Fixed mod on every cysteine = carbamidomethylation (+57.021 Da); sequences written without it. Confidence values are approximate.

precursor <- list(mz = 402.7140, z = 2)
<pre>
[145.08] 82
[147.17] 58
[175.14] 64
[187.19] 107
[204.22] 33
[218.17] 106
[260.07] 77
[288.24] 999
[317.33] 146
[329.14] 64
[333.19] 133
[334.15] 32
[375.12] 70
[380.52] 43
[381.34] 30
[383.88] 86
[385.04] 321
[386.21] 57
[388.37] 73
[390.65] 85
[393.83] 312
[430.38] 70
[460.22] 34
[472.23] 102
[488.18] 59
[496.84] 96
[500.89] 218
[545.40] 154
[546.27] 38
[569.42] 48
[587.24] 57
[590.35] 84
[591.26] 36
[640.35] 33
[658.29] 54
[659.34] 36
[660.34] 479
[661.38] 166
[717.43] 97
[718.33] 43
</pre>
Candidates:
  SGDDIVAK | 99%
PTMs: none; Molecular formula: C33H57N9O14; Monoisotopic mass: 803.4025 Da; Matched intensity: 45%; Cleavages seen: 7 of 7; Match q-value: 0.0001; Observed mass: 803.413 Da; Order taken from the database: none
Fragment matches:
- 147.17: y1
- 218.17: y2
- 317.33: y3
- 430.38: y4
- 545.40: y5
- 660.34: y6
- 717.43: y7
- 145.08: b2
- 260.07: b3
- 375.12: b4
- 488.18: b5
- 587.24: b6
- 658.29: b7
- 569.42: b6-H2O
- 640.35: b7-H2O
- 460.22: a5
- 393.83: p-H2O(2+)
- 546.27: y5 13C
- 661.38: y6 13C
- 718.33: y7 13C

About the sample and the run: Label-free quantitative proteomics of the free-living diazotroph Azotobacter chroococcum grown under nitrogen-fixing (diazotrophic) and/or phosphorus-mobilizing conditions. Cells were sampled at matched growth and consumption rates to compare proteome changes between conditions. The dataset was later reanalysed to test how statistical methods affect functional enrichment. Cells washed in phosphate buffer, sonicated, proteins precipitated with 2D Clean-Up kit, resuspended in urea buffer; label-free LC-MS/MS on Orbitrap Fusion. Sample details: organism: Azotobacter chroococcum; strain: NCIMB 8003; material: cells. Peptides were generated by digestion with trypsin. Acquired on Orbitrap Fusion with CID. Fragment tolerance: 0.5 m/z.